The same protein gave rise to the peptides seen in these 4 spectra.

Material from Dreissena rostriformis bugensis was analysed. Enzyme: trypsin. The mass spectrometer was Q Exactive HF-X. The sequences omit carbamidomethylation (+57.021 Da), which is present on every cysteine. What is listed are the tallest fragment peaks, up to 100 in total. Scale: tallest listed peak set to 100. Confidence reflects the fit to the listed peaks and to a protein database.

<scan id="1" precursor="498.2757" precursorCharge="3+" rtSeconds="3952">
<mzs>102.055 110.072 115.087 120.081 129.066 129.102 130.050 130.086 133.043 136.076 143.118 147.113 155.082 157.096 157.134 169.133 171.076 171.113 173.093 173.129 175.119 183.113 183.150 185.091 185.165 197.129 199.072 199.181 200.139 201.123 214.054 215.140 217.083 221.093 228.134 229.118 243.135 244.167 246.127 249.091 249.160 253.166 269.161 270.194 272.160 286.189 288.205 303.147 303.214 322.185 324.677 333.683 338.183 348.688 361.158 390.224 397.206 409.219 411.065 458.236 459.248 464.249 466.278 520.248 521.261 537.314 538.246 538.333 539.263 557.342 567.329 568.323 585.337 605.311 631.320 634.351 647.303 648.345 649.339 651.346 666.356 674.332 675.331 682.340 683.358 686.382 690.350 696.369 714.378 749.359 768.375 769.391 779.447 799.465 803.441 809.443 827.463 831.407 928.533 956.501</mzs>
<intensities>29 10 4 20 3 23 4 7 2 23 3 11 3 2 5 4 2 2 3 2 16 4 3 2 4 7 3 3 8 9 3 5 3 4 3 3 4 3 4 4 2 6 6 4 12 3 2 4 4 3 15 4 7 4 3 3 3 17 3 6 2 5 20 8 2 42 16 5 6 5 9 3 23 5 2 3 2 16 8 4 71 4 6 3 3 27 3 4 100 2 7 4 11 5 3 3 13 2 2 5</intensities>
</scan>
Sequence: LRLDSEIEAYRK - 99%
Assignments: [(102.055, "E immonium"), (129.102, "y1-H2O"), (130.086, "y1-NH3"), (136.076, "Y immonium"), (147.113, "y1"), (199.072, "internal SE-H2O"), (201.123, "internal LD-CO"), (215.140, "internal EI-CO"), (217.083, "internal SE"), (229.118, "internal LD"), (243.135, "internal EI"), (253.166, "b2-NH3"), (269.161, "y4²⁺"), (270.194, "b2"), (286.189, "y2-NH3"), (303.214, "y2"), (324.677, "y5-H2O²⁺"), (333.683, "y5²⁺"), (348.688, "b6-H2O²⁺"), (390.224, "y6²⁺"), (466.278, "y3"), (520.248, "internal EAYR"), (537.314, "y4"), (557.342, "a5"), (567.329, "b5-H2O"), (585.337, "b5"), (648.345, "y5-H2O"), (666.356, "y5"), (686.382, "a6"), (696.369, "b6-H2O"), (714.378, "b6"), (779.447, "y6"), (799.465, "a7"), (827.463, "b7"), (956.501, "b8")]

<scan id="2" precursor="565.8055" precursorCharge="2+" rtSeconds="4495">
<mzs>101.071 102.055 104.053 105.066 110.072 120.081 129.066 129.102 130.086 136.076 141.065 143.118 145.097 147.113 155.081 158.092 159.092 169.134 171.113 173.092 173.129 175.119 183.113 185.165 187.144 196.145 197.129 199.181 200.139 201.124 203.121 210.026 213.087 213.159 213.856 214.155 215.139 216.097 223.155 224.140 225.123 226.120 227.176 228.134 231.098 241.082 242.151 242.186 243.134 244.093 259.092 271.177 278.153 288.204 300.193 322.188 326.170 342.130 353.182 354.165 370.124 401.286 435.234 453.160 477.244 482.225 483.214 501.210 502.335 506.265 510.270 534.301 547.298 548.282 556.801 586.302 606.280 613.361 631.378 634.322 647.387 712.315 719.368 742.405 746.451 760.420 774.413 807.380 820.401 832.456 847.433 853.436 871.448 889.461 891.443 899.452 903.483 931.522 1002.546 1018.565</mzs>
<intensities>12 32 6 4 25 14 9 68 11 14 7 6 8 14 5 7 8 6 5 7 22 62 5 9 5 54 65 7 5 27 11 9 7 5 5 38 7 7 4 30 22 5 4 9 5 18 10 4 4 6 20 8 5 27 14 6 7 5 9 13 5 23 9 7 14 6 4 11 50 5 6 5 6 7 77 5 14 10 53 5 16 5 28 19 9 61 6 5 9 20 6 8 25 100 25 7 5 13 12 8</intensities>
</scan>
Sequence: QLEEETLLR - 99%
Assignments: [(101.071, "a1"), (102.055, "E immonium"), (158.092, "y1-NH3"), (175.119, "y1"), (187.144, "internal TL-CO"), (197.129, "internal TL-H2O"), (199.181, "internal LL-CO"), (213.087, "internal ET-H2O"), (214.155, "a2"), (215.139, "internal TL"), (224.140, "b2-H2O"), (225.123, "b2-NH3"), (227.176, "internal LL"), (231.098, "internal ET"), (241.082, "internal EE-H2O"), (242.151, "b2"), (243.134, "internal LE"), (259.092, "internal EE"), (271.177, "y2-NH3"), (288.204, "y2"), (353.182, "b3-H2O"), (354.165, "b3-NH3"), (401.286, "y3"), (482.225, "b4-H2O"), (502.335, "y4"), (556.801, "precursor-H2O²⁺"), (613.361, "y5-H2O"), (631.378, "y5"), (712.315, "b6-H2O"), (742.405, "y6-H2O"), (760.420, "y6"), (871.448, "y7-H2O"), (889.461, "y7"), (1002.546, "y8")]

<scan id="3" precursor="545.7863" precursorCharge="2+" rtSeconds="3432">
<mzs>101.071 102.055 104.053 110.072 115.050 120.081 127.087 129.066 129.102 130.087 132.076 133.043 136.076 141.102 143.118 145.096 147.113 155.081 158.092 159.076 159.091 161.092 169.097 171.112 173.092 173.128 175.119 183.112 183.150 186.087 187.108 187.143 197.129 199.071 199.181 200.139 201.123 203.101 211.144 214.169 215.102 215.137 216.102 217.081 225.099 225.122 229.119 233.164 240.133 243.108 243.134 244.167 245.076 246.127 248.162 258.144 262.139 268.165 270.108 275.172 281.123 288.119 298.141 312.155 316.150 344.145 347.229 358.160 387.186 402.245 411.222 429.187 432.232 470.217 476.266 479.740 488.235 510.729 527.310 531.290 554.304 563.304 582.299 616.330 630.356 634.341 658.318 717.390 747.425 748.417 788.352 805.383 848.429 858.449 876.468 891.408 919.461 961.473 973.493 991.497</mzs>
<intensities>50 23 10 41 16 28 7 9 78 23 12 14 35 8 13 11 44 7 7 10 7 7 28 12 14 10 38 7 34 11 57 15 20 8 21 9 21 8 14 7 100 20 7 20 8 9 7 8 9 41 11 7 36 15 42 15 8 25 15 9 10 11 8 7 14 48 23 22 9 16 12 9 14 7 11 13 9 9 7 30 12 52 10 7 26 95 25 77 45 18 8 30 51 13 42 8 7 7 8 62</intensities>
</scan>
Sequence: VDELASEVTK - 99%
Assignments: [(102.055, "E immonium"), (129.102, "y1-H2O"), (130.087, "y1-NH3"), (147.113, "y1"), (187.108, "a2"), (215.102, "b2"), (248.162, "y2"), (270.108, "internal ASE-H2O"), (288.119, "internal ASE"), (316.150, "a3"), (344.145, "b3"), (347.229, "y3"), (358.160, "internal DEL"), (387.186, "internal ASEV"), (476.266, "y4"), (563.304, "y5"), (616.330, "y6-H2O"), (634.341, "y6"), (747.425, "y7"), (858.449, "y8-H2O"), (876.468, "y8"), (991.497, "y9")]

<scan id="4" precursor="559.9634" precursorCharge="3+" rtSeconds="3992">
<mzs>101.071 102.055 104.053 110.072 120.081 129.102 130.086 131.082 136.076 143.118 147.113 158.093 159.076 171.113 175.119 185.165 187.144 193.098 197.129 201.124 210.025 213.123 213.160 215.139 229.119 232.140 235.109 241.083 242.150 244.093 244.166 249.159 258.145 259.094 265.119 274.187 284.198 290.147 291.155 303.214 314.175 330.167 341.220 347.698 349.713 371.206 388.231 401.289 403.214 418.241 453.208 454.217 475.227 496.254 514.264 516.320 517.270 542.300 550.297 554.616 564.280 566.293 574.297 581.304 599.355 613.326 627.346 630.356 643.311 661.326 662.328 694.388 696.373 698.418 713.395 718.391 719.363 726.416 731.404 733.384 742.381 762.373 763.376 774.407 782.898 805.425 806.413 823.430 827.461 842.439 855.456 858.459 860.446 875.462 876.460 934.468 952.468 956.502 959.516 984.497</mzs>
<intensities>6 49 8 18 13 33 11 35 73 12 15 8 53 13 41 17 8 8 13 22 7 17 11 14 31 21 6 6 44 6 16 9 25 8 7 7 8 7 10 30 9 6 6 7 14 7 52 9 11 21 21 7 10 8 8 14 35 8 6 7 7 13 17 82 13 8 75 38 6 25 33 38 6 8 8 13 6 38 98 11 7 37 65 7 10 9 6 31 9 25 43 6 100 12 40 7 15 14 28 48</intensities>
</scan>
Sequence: IVREEVEELYDRK - 99%
Assignments: [(102.055, "E immonium"), (129.102, "y1-H2O"), (130.086, "y1-NH3"), (136.076, "Y immonium"), (147.113, "y1"), (185.165, "a2"), (213.160, "b2"), (291.155, "y4²⁺"), (303.214, "y2"), (314.175, "b5²⁺"), (347.698, "y5²⁺"), (403.214, "y6-H2O²⁺"), (418.241, "y3"), (514.264, "internal VREE"), (517.270, "y8-H2O²⁺"), (564.280, "y4-NH3"), (581.304, "y4"), (599.355, "a5"), (627.346, "b5"), (694.388, "y5"), (698.418, "a6"), (726.416, "b6"), (782.898, "y12²⁺"), (805.425, "y6-H2O"), (823.430, "y6"), (827.461, "a7"), (855.456, "b7"), (934.468, "y7-H2O"), (952.468, "y7"), (956.502, "a8"), (984.497, "b8")]
Probably co-isolated: AGILTSVQDGR, charge 2, m/z 558.80; its peaks: y1 175.119, y2 232.140, b3 242.150, y4 475.227, y5 574.297, y6 661.326, y7 762.373, y8 875.462

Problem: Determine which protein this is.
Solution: IF rod domain-containing protein (DPMN_107716, A0A9D4QLA8, Dreissena polymorpha).

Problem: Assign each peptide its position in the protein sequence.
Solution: QLEEETLLR (199-207), IVREEVEELYDRK (275-287), VDELASEVTK (316-325), LRLDSEIEAYRK (384-395).

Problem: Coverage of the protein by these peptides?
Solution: 44 of 402 residues, which is 11%.